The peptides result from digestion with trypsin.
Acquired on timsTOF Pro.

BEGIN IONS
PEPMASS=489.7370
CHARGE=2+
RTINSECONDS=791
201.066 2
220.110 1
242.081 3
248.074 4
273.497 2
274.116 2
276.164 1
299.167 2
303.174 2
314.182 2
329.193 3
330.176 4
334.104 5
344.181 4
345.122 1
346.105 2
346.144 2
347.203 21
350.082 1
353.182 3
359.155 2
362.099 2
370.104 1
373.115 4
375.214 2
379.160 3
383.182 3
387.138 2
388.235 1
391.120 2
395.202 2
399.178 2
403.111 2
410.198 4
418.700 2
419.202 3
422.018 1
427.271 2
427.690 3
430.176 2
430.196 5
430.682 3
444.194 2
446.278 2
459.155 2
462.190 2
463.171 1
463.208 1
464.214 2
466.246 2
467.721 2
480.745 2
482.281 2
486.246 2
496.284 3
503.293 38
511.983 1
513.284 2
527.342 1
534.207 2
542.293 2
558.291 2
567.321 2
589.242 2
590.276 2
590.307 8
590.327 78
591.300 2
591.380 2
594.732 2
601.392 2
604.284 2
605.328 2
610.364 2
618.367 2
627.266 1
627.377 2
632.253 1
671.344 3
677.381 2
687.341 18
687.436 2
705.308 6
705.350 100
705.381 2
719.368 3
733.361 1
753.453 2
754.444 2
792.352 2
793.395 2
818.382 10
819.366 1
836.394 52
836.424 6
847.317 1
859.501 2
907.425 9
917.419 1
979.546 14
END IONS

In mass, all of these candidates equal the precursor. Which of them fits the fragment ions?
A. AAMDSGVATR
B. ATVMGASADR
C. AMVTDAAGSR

Answer: A
Count the b and y ions that match: 10 for A, 1 for B and 1 for C.

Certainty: 99%
Fragment assignments: [(276.164, "y2"), (329.193, "y3-H2O"), (330.176, "y3-NH3"), (334.104, "MDS internal"), (344.181, "y7-H2O++"), (347.203, "y3"), (353.182, "y7++"), (359.155, "DSGV internal"), (418.700, "y8++"), (446.278, "y4"), (503.293, "y5"), (590.327, "y6"), (687.341, "y7-H2O"), (705.350, "y7"), (818.382, "y8-H2O"), (819.366, "y8-NH3"), (836.394, "y8"), (907.425, "y9")]